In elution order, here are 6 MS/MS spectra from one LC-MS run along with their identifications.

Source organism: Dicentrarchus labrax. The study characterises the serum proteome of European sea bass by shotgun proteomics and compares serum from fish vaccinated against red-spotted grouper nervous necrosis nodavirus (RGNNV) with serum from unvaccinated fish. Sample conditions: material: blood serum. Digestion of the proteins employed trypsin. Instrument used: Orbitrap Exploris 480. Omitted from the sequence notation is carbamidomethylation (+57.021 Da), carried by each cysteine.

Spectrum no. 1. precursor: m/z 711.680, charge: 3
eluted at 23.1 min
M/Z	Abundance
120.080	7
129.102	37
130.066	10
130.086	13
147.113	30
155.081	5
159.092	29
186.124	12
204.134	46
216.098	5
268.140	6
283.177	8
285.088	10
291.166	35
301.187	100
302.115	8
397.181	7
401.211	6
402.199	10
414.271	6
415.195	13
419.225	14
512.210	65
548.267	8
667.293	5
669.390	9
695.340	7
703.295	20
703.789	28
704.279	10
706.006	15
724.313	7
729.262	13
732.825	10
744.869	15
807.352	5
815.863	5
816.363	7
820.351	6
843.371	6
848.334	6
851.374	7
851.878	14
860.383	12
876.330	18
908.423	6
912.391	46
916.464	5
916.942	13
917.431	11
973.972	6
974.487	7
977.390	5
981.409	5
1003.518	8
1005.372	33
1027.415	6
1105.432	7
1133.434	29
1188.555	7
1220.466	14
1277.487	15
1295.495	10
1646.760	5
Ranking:
1) WDSQKPHNHGYNPSALPGK 99%
Organism: Dicentrarchus labrax
Peaks accounted for: y3 301.187, y2 204.134, y1-H2O 129.102, y1 147.113, imm W 159.092, prec-NH3^3 706.006, y14^2 744.869, b15-NH3^2 851.878, y1-NH3 130.086, b15^2 860.383, y2-H2O 186.124, b12^2 732.825, y7 669.390, y10 1003.518, b2 302.115, y3-H2O 283.177, b15-H2O^2 851.374, b12-NH3^2 724.313, b14-NH3^2 816.363, y4 414.271, b16-NH3^2 908.423, y18^2 973.972, y17^2 916.464, b14-H2O^2 815.863, b11-NH3^2 667.293

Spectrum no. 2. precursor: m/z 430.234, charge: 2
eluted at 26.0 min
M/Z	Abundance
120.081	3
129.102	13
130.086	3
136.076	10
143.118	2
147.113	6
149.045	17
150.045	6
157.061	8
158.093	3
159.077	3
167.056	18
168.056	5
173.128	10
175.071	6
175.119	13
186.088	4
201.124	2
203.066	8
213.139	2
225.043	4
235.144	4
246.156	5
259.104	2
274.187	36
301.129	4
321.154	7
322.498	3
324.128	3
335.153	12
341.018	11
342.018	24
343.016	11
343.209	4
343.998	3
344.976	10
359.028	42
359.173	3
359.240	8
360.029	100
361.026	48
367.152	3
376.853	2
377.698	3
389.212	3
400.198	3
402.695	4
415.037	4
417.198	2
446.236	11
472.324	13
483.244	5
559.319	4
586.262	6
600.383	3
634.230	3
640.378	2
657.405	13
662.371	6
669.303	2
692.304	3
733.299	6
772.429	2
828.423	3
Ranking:
1) SDGQLLAR 90%
Organism: Dicentrarchus labrax
Peaks accounted for: y6 657.405, y1 175.119, y4 472.324, y3 359.240, b2 203.066, a2 175.071, y2 246.156, y1-NH3 158.093, y5 600.383, y6-NH3 640.378, y7 772.429

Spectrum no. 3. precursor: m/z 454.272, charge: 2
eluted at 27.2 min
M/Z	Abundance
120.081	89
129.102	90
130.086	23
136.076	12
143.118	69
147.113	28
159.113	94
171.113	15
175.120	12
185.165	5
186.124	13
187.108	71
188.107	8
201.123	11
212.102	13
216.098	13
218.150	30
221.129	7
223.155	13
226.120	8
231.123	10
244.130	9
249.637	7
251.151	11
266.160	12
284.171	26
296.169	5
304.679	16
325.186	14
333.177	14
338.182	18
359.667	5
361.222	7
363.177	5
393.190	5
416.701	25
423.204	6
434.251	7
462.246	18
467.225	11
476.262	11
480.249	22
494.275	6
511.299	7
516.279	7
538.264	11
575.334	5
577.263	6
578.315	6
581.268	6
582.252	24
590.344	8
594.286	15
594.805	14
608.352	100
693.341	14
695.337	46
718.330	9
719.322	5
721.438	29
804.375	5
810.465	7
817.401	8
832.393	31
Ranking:
1) SVIPNIHK 99%
Peaks accounted for: y5 608.352, a2 159.113, y1-H2O 129.102, b2 187.108, y6 721.438, y1 147.113, y2 284.171, y1-NH3 130.086, int(PNIH) 462.246, y5^2 304.679, int(IPN) 325.186, y2-H2O 266.160, y6^2 361.222, y4 511.299, y4-NH3 494.275, y5-NH3^2 296.169
Probably mixed in: AVIDKHIDEYR (3+), giving b2 171.113, y1 175.120, y2 338.182, y3 467.225, y4 582.252, y5 695.337, y6 832.393

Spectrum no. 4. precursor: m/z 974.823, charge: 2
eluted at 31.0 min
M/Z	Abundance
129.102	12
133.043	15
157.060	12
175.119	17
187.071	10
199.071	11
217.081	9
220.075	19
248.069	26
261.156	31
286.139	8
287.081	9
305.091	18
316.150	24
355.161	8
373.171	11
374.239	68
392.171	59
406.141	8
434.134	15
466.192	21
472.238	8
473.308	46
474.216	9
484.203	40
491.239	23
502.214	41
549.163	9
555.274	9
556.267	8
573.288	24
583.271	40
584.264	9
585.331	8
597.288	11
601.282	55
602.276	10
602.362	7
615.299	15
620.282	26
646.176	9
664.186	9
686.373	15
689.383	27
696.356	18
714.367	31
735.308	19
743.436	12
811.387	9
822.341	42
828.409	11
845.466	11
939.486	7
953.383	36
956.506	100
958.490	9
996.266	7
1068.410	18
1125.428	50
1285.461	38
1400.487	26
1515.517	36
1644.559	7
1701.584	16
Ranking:
1) CSGEDDCGDMSDEVGCR 99%
Peaks accounted for: y3 392.171, y10 1125.428, y7 822.341, y11 1285.461, y13 1515.517, y8 953.383, y12 1400.487, b2 248.069, y5 620.282, y4 491.239, a2 220.075, y6 735.308, b3 305.091, y9 1068.410, y1 175.119, y15 1701.584, a1 133.043, b4 434.134, y5-H2O 602.276, int(GE) 187.071, b3-H2O 287.081, b6 664.186, b6-H2O 646.176, b5 549.163, y4-NH3 474.216, a4 406.141, int(EVG) 286.139, b9 996.266, y14 1644.559

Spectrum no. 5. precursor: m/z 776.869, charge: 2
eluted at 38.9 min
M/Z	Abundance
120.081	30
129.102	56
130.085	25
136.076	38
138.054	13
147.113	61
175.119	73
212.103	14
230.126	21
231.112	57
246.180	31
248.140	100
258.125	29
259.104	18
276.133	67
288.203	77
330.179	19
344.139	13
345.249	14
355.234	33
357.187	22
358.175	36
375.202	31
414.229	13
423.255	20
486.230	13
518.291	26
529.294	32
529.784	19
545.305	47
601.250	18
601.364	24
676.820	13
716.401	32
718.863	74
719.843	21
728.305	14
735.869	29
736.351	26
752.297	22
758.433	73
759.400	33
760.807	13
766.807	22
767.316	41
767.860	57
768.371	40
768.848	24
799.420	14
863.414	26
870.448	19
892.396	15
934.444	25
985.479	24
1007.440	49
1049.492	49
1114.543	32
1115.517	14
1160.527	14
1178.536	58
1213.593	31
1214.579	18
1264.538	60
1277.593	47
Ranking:
1) QFVEDAM[+15.9949]DQQVVK 99%
Organism: Dicentrarchus labrax
Peaks accounted for: a2 248.140, b2 276.133, y1 147.113, y10 1178.536, prec-H2O^2 767.860, y1-H2O 129.102, y9 1049.492, y11 1277.593, b3-NH3 358.175, y6 716.401, b3 375.202, y2 246.180, imm F 120.081, b2-H2O 258.125, y7 863.414, y1-NH3 130.085, y5 601.364, b3-H2O 357.187, b5-H2O 601.250, b2-NH3 259.104, y10-H2O 1160.527, y3 345.249, b4-H2O 486.230

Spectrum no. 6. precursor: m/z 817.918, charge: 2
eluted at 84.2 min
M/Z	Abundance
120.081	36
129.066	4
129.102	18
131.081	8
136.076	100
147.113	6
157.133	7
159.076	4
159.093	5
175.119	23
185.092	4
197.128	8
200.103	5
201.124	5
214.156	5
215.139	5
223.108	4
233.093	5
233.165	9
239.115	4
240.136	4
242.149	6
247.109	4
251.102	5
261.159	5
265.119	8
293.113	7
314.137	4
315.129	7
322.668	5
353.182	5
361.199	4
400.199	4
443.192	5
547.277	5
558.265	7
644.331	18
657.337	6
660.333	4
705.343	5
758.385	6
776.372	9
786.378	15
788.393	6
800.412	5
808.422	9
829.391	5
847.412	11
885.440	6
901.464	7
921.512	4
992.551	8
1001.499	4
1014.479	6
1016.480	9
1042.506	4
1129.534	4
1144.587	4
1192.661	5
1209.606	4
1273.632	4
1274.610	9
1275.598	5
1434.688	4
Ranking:
1) DPTETVAIGAVEASFK 90%
Peaks accounted for: imm F 120.081, y1-H2O 129.102, y8 808.422, y10 992.551, y1 147.113, y12 1192.661, y9 921.512, b3 314.137, a2 185.092